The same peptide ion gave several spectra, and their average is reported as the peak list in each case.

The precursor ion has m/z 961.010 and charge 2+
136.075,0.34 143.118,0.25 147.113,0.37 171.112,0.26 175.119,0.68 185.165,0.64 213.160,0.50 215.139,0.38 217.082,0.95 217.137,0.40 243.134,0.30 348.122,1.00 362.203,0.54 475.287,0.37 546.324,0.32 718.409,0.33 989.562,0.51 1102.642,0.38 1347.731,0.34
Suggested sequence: TDMILNMLSALTAALGGTK, 0.99
Theoretical neutral mass: 1920.0060 Da
Bonds covered: 10 of 18
Ion assignments:
348.12  b3
217.08  b2
362.20  y4
989.56  y11
215.14  int. LT
1102.64  y12
475.29  y5
147.11  y1
1347.73  y14
718.41  y8
546.32  y6
171.11  int. LG
143.12  int. LG-CO

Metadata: The sample material stems from Escherichia coli. Fragmented by HCD.